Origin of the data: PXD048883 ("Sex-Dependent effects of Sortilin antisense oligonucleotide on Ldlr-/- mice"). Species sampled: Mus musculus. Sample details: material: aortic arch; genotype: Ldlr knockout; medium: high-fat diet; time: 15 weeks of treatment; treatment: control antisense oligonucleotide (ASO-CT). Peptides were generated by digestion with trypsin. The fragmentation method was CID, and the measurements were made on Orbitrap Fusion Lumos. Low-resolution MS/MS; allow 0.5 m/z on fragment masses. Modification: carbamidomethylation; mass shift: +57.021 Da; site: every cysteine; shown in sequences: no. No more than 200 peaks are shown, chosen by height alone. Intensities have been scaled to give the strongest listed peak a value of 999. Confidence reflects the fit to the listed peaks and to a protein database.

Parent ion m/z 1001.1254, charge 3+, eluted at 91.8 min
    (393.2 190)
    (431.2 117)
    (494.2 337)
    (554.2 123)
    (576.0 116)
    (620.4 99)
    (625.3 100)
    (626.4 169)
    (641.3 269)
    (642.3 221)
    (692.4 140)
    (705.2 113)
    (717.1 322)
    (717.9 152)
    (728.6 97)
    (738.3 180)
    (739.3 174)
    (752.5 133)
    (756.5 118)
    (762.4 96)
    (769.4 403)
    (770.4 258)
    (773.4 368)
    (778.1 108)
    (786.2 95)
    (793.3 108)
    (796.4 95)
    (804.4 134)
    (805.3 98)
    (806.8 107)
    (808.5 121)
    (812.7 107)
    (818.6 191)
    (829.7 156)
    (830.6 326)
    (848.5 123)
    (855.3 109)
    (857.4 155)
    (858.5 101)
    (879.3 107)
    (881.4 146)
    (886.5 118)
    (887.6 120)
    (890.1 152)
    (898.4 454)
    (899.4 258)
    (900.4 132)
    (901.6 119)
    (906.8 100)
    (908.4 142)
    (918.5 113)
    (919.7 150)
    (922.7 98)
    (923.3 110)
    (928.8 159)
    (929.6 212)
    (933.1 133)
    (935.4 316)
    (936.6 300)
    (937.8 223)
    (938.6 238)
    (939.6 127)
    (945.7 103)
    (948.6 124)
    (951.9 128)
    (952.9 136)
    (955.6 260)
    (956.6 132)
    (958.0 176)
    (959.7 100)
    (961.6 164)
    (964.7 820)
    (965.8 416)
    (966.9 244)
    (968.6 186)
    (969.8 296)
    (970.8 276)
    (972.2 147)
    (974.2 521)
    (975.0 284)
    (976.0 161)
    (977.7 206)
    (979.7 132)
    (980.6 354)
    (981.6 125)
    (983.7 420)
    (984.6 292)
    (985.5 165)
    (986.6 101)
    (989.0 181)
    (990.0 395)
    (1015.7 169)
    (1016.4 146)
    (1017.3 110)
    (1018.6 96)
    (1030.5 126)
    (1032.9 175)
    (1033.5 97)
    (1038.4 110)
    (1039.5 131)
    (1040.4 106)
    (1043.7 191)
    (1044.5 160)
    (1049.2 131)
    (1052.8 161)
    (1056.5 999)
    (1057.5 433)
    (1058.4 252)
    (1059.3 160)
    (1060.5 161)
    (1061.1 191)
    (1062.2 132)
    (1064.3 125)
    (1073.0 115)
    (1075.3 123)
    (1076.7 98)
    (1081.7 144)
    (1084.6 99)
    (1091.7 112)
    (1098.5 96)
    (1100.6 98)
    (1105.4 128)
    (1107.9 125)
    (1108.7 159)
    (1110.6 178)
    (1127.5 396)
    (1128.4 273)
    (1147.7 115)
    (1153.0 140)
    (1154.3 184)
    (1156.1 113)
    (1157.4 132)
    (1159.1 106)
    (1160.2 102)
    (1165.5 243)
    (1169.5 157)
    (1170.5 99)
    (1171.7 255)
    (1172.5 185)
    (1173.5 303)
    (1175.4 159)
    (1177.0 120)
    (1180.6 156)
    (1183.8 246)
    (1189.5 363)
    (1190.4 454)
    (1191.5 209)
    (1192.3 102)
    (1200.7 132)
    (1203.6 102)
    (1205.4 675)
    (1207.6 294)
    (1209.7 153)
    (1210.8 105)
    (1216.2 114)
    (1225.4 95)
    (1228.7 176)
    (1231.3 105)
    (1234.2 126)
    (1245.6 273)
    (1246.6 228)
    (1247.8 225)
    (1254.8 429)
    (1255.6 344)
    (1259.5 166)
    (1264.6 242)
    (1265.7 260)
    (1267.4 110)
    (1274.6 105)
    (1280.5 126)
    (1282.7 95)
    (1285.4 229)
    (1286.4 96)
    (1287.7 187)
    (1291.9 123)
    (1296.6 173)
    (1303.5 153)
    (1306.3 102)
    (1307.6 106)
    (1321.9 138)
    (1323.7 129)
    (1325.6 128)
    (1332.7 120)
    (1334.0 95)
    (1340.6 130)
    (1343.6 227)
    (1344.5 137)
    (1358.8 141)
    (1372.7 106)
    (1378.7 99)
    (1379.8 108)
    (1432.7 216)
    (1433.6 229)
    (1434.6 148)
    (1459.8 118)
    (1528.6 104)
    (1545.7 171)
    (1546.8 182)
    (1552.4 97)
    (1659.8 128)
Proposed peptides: {"QVEVDAQQ(+0.98)CMLEILDTAGTEQFTAM(+15.99)R": 0.65, "QVEVDAQ(+0.98)QCMLEILDTAGTEQFTAM(+15.99)R": 0.25, "Q(+0.98)VEVDAQQCMLEILDTAGTEQFTAM(+15.99)R": 0.05}
Too few site-determining ions to place the modification firmly.
From protein: Ras-related protein Rap-1b (Rap1b, Q99JI6); Protein positions: 43-68; Species: Mus musculus
Ions assigned (first sequence): y9 at 1056.5; b17-H2O++ at 964.7; y7 at 898.4; b10 at 1190.4; y9 isotope at 1057.5; b22++ at 1254.8; y6 at 769.4; y10 at 1127.5; b13++ at 773.4; y4 at 494.2; y10 isotope at 1128.4; y5 at 641.3; b12 isotope at 1433.6; y12 at 1343.6; b12 at 1432.7; b10 isotope at 1191.5; y3 at 393.2; b13 isotope at 1546.8; b13 at 1545.7; y20++ at 1180.6; b11 at 1303.5; b8-H2O or y7-NH3 at 881.4; y12 isotope at 1344.5; b24++ at 1340.6; y12-H2O at 1325.6; b15++ at 887.6; y21++ at 1216.2; b6-NH3 at 625.3